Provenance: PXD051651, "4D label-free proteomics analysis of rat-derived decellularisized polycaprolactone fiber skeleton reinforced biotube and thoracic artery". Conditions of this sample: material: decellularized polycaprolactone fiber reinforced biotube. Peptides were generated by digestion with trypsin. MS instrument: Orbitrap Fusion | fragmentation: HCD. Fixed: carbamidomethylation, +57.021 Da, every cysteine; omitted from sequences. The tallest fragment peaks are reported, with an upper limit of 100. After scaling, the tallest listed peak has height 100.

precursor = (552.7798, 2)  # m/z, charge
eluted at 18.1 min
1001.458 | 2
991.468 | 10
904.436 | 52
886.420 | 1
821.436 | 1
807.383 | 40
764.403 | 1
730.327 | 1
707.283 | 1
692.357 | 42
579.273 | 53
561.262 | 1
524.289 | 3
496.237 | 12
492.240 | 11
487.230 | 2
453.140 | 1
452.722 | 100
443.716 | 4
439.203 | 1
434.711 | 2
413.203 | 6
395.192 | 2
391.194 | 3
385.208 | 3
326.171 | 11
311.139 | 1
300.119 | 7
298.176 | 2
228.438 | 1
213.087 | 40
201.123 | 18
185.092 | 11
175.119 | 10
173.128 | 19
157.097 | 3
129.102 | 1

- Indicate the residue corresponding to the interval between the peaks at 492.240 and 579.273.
  Peak-to-peak difference 87.033; matches serine (S), residue mass 87.032.

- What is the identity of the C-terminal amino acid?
  Arginine, written R.

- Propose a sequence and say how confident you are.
  ISPDISTTDR
Assignment confidence: 99%
Other contenders: none

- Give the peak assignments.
  int. SP-CO: 157.10
a2: 173.13
y1: 175.12
int. SP: 185.09
b2: 201.12
int. PD: 213.09
b3: 298.18
int. SPD: 300.12
int. PDI: 326.17
a4: 385.21
y3: 391.19
b4-H2O: 395.19
b4: 413.20
y8-H2O(2+): 443.72
y8(2+): 452.72
y9-H2O(2+): 487.23
y4: 492.24
y9(2+): 496.24
y5-H2O: 561.26
y5: 579.27
y6: 692.36
y7: 807.38
y8-H2O: 886.42
y8: 904.44
y9: 991.47